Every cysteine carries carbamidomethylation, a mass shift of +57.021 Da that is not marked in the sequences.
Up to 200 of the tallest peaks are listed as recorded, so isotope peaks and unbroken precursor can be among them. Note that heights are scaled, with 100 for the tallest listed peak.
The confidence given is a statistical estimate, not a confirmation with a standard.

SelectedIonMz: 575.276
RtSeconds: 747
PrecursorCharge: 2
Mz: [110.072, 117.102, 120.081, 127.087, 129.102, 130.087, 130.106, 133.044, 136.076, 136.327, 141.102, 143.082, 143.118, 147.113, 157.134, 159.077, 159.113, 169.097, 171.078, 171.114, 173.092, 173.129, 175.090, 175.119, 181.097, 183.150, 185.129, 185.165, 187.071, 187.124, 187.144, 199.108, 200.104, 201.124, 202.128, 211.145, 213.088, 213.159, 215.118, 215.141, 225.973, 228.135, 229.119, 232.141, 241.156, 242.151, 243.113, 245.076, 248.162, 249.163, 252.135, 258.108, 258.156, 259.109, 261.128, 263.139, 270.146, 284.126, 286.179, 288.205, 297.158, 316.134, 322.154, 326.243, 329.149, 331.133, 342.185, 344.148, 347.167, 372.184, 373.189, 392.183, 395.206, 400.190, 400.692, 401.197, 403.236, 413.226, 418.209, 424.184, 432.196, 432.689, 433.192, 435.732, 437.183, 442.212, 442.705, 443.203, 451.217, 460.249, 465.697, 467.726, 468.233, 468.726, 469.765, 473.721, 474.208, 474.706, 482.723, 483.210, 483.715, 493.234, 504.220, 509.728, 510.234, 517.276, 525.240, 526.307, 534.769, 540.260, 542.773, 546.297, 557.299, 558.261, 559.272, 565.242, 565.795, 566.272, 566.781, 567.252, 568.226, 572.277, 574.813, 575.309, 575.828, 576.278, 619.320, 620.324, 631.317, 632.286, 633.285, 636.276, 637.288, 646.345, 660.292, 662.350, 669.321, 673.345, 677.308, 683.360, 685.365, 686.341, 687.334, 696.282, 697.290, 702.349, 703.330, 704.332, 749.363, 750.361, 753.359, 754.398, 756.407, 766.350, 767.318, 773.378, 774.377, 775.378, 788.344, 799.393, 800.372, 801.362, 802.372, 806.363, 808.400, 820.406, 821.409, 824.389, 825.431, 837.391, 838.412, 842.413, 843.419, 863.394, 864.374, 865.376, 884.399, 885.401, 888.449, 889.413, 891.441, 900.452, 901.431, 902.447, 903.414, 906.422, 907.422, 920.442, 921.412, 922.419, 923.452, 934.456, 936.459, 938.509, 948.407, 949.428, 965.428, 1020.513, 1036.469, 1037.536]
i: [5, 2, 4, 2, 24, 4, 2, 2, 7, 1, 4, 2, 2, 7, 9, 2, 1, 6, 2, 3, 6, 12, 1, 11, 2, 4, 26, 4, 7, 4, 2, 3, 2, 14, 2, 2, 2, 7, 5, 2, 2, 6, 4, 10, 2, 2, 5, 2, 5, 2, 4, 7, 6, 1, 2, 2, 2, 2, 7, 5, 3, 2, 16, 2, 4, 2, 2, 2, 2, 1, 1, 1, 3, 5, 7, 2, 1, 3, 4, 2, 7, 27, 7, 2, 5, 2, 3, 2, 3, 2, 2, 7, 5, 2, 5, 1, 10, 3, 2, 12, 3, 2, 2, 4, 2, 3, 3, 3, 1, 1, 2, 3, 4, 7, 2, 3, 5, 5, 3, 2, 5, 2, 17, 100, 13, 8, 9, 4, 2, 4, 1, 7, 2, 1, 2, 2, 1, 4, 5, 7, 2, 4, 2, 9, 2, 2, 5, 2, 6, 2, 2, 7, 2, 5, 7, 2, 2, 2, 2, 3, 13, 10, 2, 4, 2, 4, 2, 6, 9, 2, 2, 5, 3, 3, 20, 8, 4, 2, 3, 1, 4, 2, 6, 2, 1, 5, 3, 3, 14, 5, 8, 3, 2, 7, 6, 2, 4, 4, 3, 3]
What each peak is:
mz,ion
175.119,y1 +R
322.154,y2 +M[Oxidation]
437.183,y3 +N[Deamidated]
568.226,y4 +M
696.282,y5 +Q
767.318,y6 +A
864.374,y7 +P
432.689,y7^2
965.428,y8 +T
483.210,y8^2
1036.469,y9 +A
185.129,b2 +LA
286.179,b3 +T
258.156,y2-64
632.286,y5-64
800.372,y7-64
400.692,y7-64^2
948.407,y8-17
451.217,y8-64^2
474.208,y8-18^2
509.728,y9-18^2
157.134,a2
566.272,precursor-18^2
252.135,int ATP-18
270.146,int ATP
297.158,int PAQ
401.197,y7-64^2 isotope
433.192,y7^2 isotope
474.706,y8-18^2 isotope
483.715,y8^2 isotope
510.234,y9-18^2 isotope
633.285,y5-64 isotope
697.290,y5 isotope
865.376,y7 isotope
Best candidate: LATPAQMN[Deamidated]M[Oxidation]R
Match confidence: high
Alternative assignments: nothing close
Modified residues: deamidation on N8 and oxidation on M9
Molecular formula: C46H80N14O16S2
Monoisotopic mass: 1148.5318 Da
Intensity explained: 26%
Backbone bonds with an ion: 9 of 9

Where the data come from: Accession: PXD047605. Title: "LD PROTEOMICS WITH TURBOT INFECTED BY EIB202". This one is from Scophthalmus maximus. Sample details: material: liver lipid droplets; time: 48 hours post-injection; treatment: PBS injection (control). For digestion, trypsin was used. Acquisition: HCD on Q Exactive HF.